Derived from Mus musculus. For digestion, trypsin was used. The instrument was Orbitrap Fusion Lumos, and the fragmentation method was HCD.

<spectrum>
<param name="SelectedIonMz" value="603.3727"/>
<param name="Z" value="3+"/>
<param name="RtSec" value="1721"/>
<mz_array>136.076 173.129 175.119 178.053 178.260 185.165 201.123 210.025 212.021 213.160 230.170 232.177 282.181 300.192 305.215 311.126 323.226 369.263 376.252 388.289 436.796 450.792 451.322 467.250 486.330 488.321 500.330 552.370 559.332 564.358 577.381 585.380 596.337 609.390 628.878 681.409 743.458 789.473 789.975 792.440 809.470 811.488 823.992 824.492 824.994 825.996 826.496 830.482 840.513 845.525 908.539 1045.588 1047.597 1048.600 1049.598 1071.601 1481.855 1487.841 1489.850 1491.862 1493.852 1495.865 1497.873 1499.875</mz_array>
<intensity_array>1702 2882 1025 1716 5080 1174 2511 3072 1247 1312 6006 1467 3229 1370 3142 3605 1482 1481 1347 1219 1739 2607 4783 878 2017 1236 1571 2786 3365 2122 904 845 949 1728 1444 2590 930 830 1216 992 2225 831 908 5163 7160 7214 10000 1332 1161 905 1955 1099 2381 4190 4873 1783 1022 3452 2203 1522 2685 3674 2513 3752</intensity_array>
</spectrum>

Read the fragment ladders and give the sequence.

Given a precursor m/z of 603.3727 and a charge of 3+, the neutral mass equals 1807.096 Da.

y-ion ladder, read starting at the C-terminus, from H2O plus a proton (19.018):
y1 451.322: +432.304 = K(+304.21)
y2 552.370: +101.048 = T
y3 681.409: +129.039 = E
y4 809.470: +128.061 = Q
y5 908.539: +99.069 = V
y6 1071.601: +163.062 = Y
Step from the final y ion to the whole peptide (MH+): 736.50 = K(+304.21) with the terminal +304.21

With a calculated mass of 1807.103 Da, [TMTpro]-K[TMTpro]YVQETK[TMTpro] is the matched peptide.

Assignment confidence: 0.90
Marked peaks: 136.076 -> Imm-Y, 305.215 -> tag ion, 369.263 -> b1++, 450.792 -> b2++, 451.322 -> y1, 500.330 -> b3++, 552.370 -> y2, 564.358 -> b4++, 628.878 -> b5++, 681.409 -> y3, 792.440 -> y4-NH3, 809.470 -> y4, 908.539 -> y5, 1071.601 -> y6